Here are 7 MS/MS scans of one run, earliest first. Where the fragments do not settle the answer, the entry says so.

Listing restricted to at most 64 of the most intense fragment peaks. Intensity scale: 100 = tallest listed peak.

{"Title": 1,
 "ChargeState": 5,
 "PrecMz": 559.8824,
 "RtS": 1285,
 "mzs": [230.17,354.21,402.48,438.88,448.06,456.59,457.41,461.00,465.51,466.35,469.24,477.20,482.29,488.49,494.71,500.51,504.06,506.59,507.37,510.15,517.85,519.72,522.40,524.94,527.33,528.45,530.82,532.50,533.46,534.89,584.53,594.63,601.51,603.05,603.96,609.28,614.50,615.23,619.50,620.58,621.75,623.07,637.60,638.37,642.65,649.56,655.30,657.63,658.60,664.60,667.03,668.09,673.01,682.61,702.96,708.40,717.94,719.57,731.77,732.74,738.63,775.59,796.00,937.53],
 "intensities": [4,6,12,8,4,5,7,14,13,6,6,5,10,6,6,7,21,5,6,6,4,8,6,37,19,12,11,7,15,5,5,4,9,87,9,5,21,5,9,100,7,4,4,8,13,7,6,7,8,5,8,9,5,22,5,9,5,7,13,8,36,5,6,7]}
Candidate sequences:
- TKPQQPAGEPATQEQPTPESRH(cam)PAR - unlikely, 25%
- TKPQQPAGEPATQEQPTPE(cam)SRHPAR - unlikely, 10%
Localization is not certain.
Ions assigned (first sequence): {"y8(2+)": 504.06, "y10(2+)": 603.05, "y11(2+)": 667.03, "y12(2+)": 731.77, "y13(3+)": 530.82, "y16(3+)": 620.58, "y18(3+)": 682.61, "y20(3+)": 738.63, "b2": 230.17, "b9": 937.53, "b13(2+)": 668.09}

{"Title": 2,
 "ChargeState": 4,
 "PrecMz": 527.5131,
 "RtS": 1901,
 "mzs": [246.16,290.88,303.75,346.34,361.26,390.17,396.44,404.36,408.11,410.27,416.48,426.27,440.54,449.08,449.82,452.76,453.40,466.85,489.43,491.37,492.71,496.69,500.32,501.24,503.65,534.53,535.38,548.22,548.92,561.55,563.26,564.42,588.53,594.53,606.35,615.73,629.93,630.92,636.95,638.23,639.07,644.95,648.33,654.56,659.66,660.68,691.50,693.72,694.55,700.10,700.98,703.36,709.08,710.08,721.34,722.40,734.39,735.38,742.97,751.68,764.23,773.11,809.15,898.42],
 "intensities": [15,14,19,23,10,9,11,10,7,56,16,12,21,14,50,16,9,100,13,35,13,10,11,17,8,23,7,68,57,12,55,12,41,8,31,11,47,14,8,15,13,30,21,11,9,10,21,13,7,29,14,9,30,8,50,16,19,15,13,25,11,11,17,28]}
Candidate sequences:
- (fo)-RLQHQQLYYQDDSTRK - probable, 85%
Ions assigned: {"y3": 404.36, "y4": 491.37, "y5": 606.35, "y6": 721.34, "y9(2+)": 588.53, "y10(2+)": 644.95, "y11(2+)": 709.08, "y12(2+)": 773.11, "b3": 426.27, "b4": 563.26, "b5": 691.50, "b5(2+)": 346.34, "b6(2+)": 410.27, "b7(2+)": 466.85, "b8(2+)": 548.22, "b9(2+)": 629.93, "b11(2+)": 751.68, "b12(2+)": 809.15, "y6-H2O": 703.36, "b3-H2O": 408.11, "b4+i": 564.42, "y6+i": 722.40}

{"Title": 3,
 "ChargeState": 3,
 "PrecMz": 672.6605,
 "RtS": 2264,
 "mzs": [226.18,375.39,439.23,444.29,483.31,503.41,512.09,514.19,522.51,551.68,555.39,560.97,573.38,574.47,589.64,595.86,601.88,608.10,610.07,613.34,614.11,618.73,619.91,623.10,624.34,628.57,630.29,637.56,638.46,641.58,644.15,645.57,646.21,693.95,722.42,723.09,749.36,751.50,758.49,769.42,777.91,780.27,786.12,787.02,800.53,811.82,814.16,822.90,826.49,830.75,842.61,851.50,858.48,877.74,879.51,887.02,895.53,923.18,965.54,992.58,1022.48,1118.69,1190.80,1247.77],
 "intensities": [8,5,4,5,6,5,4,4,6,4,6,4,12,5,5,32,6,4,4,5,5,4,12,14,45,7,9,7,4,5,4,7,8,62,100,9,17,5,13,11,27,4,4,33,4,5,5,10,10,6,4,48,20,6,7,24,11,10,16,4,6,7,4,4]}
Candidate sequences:
- GGEAEEPVPK(cam)PYSQDLSR - possible, 45%
- GGEAEE(cam)PVPKPYSQDLSR - unlikely, 20%
Localization is not certain.
Ions assigned (first sequence): {"y3": 375.39, "y8": 965.54, "y8(2+)": 483.31, "y10": 1247.77, "y10(2+)": 624.34, "y12(2+)": 722.42, "y13(2+)": 787.02, "y14(2+)": 851.50, "y15(2+)": 887.02, "b5": 444.29, "b6": 573.38, "b8": 769.42, "y13-H2O(2+)": 777.91, "b3-H2O": 226.18, "b6+i": 574.47}

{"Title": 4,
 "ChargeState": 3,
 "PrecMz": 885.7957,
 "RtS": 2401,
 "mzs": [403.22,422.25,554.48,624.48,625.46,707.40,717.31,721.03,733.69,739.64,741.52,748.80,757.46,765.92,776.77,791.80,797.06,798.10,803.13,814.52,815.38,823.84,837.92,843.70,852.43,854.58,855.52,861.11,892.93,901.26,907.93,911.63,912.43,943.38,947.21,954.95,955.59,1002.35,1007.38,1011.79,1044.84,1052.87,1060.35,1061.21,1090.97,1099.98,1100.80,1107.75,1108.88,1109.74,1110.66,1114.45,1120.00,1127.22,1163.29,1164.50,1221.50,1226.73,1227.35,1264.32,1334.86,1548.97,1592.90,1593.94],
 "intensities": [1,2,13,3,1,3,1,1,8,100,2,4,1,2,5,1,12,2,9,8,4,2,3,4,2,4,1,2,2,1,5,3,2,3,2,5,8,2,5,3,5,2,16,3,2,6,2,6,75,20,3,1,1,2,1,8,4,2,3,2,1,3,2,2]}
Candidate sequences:
- (fo)-VSPQPPLSTKPSTAEPRPPAGEAQGK - likely, 70%
- VS(fo)PQPPLSTKPSTAEPRPPAGEAQGK - unlikely, 10%
Localization is not certain.
Ions assigned (first sequence): {"y9": 854.58, "y11": 1107.75, "y11(2+)": 554.48, "y16": 1592.90, "y16(2+)": 797.06, "y18(2+)": 911.63, "y19(2+)": 954.95, "y20(2+)": 1011.79, "y21(2+)": 1060.35, "y22(2+)": 1108.88, "y22(3+)": 739.64, "y25(3+)": 843.70, "b12(2+)": 624.48, "b15": 1548.97, "b24(2+)": 1226.73, "y22-H2O(3+)": 733.69, "b4-H2O": 422.25, "b15-H2O(2+)": 765.92, "y9+i": 855.52, "y16+i": 1593.94}

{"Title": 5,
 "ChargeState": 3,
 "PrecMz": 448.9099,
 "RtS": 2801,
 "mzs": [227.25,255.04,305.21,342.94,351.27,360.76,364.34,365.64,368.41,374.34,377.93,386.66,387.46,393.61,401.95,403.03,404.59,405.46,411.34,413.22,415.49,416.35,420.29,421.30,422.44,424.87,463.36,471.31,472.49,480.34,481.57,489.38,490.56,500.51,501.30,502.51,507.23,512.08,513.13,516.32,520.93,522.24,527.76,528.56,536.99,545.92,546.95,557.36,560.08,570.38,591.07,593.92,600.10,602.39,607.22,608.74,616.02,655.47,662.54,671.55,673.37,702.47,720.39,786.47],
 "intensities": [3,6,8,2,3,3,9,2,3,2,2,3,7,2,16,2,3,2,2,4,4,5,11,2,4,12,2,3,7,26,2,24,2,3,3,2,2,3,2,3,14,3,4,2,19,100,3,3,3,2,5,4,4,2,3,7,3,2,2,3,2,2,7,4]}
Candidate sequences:
- (fo)-LILEKYHDGTK - probable, 85%
Ions assigned: {"y3": 305.21, "y4": 420.29, "y5": 557.36, "y6": 720.39, "y7(2+)": 424.87, "y8(2+)": 489.38, "y9(2+)": 545.92, "y9(3+)": 364.34, "y10(3+)": 401.95, "b3": 368.41, "b8(2+)": 520.93, "y9-H2O(2+)": 536.99, "a2": 227.25, "y8-H2O(2+) or b4-NH3": 480.34, "y4+i": 421.30}

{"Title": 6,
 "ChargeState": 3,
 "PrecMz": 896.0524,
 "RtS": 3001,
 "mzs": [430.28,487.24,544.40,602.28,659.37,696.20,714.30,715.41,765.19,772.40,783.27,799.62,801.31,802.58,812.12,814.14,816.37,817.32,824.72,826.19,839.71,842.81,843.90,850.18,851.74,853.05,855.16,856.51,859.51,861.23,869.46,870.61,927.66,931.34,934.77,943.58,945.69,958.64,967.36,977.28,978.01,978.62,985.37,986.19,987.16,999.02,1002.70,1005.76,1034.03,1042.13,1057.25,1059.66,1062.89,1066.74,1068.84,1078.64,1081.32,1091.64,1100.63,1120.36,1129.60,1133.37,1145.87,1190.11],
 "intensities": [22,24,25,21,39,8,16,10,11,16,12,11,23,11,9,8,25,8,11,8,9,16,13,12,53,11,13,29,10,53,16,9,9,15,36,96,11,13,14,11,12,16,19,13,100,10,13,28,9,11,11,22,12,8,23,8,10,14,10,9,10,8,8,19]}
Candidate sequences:
- SSC(cam)SEYSPSPSLDSEAE(cam)TLDGGPTR - possible, 50%
- SSC(cam)SEYSPSPSLD(cam)SEAETLDGGPTR - unlikely, 10%
- SSC(cam)SEYSPSPSLDSE(cam)AETLDGGPTR - unlikely, 10%
Localization is not certain.
Ions assigned (first sequence): {"y4": 430.28, "y5": 487.24, "y6": 602.28, "y7": 715.41, "y8": 816.37, "y16(2+)": 851.74, "y18(2+)": 943.58, "y19(2+)": 987.16, "b6": 714.30, "b7": 801.31, "b9": 985.37, "b20(2+)": 1100.63, "b6-H2O": 696.20, "b7-H2O": 783.27, "b9-H2O": 967.36, "b20-H2O(2+)": 1091.64, "y8+i": 817.32, "b9+i": 986.19}

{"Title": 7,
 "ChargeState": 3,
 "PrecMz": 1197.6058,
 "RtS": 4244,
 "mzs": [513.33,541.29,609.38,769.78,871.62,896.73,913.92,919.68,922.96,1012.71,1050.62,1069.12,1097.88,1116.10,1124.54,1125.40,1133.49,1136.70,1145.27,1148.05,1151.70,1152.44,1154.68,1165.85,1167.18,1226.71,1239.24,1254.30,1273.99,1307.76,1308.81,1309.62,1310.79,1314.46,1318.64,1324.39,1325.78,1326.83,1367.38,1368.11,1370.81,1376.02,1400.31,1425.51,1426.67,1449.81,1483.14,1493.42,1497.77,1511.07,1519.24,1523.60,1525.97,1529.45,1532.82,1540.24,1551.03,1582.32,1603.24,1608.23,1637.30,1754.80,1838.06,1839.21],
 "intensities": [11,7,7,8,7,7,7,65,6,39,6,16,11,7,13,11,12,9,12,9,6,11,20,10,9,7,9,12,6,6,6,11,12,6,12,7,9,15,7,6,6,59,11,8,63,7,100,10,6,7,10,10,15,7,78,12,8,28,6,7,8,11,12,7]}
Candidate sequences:
- TAGAQVVLTDQELQLWPSDLDKPSASEGLPPGS(fo)R - unlikely, 15%
- TAGAQVVLTDQELQLWPS(fo)DLDKPSASEGLPPGSR - unlikely, 10%
- TAGAQVVLTDQELQLWPSDLDKPS(fo)ASEGLPPGSR - unlikely, 5%
- TAGAQVVLTDQELQLWPSDLDKPSAS(fo)EGLPPGSR - unlikely, 5%
Localization is not certain.
Ions assigned (first sequence): {"y5": 541.29, "y13": 1310.79, "y18": 1838.06, "y18(2+)": 919.68, "y19(2+)": 1012.71, "y20(2+)": 1069.12, "y21(2+)": 1133.49, "y24(2+)": 1318.64, "y25(2+)": 1376.02, "y26(2+)": 1426.67, "y27(2+)": 1483.14, "y30(3+)": 1097.88, "b13": 1326.83, "b29(2+)": 1525.97, "y28-H2O(2+)": 1523.60, "b7-H2O": 609.38, "b15-NH3": 1551.03, "y18+i": 1839.21}

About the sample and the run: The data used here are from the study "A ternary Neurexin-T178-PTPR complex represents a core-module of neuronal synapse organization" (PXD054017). Species listed for the study: Mus musculus and Rattus norvegicus. Sample details: material: brain membrane fraction; treatment: affinity purification with anti-RTN4R; method: Orbitrap Elite, CID top10. The peptides come from proteins digested with trypsin. MS2 resolution: low (0.5 m/z tolerance).